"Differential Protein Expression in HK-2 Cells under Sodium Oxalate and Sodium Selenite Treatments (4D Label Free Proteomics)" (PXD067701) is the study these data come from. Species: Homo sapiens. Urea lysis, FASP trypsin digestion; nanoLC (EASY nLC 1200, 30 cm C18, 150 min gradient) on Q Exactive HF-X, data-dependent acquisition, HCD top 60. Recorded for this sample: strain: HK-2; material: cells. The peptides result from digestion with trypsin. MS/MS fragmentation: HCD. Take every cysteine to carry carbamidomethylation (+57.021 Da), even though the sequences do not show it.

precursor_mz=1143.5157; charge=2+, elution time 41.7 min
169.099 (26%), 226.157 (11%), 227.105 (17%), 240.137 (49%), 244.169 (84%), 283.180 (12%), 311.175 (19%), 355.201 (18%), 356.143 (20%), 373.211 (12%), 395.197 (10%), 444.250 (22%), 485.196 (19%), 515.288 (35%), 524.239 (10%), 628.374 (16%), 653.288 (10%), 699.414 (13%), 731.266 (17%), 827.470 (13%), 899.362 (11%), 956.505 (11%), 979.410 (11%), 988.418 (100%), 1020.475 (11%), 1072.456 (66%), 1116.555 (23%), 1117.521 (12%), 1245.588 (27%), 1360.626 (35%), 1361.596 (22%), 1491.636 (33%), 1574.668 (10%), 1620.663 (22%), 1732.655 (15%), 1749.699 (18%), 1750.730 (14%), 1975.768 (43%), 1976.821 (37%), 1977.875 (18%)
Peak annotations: 244.169 = y2 +PK; 373.211 = y3 +E; 444.250 = y4 +A; 515.288 = y5 +A; 628.374 = y6 +L; 699.414 = y7 +A; 827.470 = y8 +Q; 956.505 = y9 +E; 1116.555 = y10 +C; 1245.588 = y11 +E; 1360.626 = y12 +D; 1491.636 = y13 +M; 988.418 = y17^2; 1072.456 = y19^2 +PA; 240.137 = b3 +AAP; 311.175 = b4 +A; 226.157 = y2-H2O; 355.201 = y3-H2O; 979.410 = y17-H2O^2; 283.180 = a4; 169.099 = internal AP; 227.105 = internal PE; 395.197 = internal PAPE; 485.196 = internal PEEE; 524.239 = internal PAPEE; 653.288 = internal PAPEEE; 731.266 = internal PEEEMD
Rank 1: AAPAPEEEMDECEQALAAEPK (99%)
Mods: only the fixed ones
Formula: C94H148N24O38S2
Calculated monoisotopic mass: 2284.9828 Da
Precursor error: +14.9 ppm
Bond coverage: 15 of 20
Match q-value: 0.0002
Source protein: Elongation factor 1-gamma (EEF1G, P26641)
Organism: Homo sapiens
Specificity: one end was not made by the enzyme